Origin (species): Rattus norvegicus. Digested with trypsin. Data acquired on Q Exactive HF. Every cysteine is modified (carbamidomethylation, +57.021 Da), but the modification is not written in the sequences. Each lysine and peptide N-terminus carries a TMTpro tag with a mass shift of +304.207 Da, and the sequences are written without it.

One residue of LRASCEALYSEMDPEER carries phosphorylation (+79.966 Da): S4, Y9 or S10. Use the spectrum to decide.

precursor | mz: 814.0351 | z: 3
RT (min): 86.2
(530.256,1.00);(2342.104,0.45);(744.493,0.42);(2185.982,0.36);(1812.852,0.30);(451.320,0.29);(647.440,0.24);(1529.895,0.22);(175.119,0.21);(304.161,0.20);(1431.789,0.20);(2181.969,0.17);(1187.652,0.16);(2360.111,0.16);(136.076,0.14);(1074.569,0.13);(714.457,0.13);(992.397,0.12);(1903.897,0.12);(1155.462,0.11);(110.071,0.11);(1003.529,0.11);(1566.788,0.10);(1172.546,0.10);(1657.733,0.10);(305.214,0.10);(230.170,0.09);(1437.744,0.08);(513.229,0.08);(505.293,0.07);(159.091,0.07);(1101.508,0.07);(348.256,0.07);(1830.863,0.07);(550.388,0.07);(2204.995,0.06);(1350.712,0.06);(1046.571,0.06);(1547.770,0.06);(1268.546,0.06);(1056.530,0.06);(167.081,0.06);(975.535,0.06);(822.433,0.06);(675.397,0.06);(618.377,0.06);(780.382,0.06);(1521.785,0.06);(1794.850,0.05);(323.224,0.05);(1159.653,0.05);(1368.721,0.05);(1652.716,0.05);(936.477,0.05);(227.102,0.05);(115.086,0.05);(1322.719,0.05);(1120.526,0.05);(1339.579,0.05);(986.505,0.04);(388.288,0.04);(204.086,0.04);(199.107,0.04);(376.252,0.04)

With the modification on S4 there is a fit to b6 at 1101.508, y9 at 1155.462 and b7 at 1172.546; with it on Y9 there is not. y8 at 992.397, y9 at 1155.462 and b7 at 1172.546 will fit S4 but will not fit S10. Localized to S4: LRAS[Phospho]CEALYSEMDPEER.

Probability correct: 0.99
Interpreted peaks: imm. Y at 136.076, y1 at 175.119, int PE-CO at 199.107, int PE at 227.102, y2 at 304.161, intact tag at 305.214, b3++ at 323.224, y4-NH3 at 513.229, y4 at 530.256, b4-H3PO4 at 714.457, y8 at 992.397, b6-H3PO4 at 1003.529, b7-H3PO4 at 1074.569, b6 at 1101.508, y9 at 1155.462, b7 at 1172.546, b8-H3PO4 at 1187.652, y10 at 1268.546, y11 at 1339.579, b9-H3PO4 at 1350.712, b10-H3PO4 at 1437.744, b11-H3PO4 at 1566.788, b13-H3PO4 at 1812.852